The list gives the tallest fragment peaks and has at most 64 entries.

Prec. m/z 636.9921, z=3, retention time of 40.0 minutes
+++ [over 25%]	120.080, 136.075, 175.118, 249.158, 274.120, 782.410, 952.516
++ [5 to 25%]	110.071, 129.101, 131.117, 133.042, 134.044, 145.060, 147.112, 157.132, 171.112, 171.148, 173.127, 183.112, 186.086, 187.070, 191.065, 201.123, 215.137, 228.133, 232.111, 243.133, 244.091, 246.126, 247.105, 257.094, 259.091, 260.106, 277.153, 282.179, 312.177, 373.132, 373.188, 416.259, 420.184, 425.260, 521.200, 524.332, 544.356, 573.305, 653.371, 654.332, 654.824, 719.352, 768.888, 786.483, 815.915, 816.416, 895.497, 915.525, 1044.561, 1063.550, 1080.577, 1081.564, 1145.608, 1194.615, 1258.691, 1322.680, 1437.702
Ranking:
1) IC(+57.02)VVN(+0.98)GANQGLEEVLHR | confident, 98%
Monoisotopic mass: 1907.9523 Da | Share of listed intensity explained: 36% | Cleavages seen: 14 of 16 | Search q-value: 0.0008 | Order not fixed by the main ion series: I1-C2, G6-A7
Peak assignments: 110.071 imm(H), 133.042 imm(C(cam)), 175.118 y(1), 244.091 N(+0.98)GA internal, 246.126 a(2), 274.120 b(2), 312.177 y(2), 373.188 b(3), 425.260 y(3), 524.332 y(4), 653.371 y(5), 719.352 y(13)^2, 768.888 y(14)^2, 782.410 y(6), 895.497 y(7), 952.516 y(8), 1063.550 y(9)-NH3, 1080.577 y(9), 1194.615 y(10), 1322.680 y(12), 1437.702 y(13)

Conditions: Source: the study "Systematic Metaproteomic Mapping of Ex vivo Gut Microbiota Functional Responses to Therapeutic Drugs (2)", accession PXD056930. Recorded for this sample: organism: human gut metagenome; material: feces (ex vivo cultured gut microbiota). Digestion enzyme: trypsin. Instrument: Orbitrap Exploris 480 (fragmentation by HCD).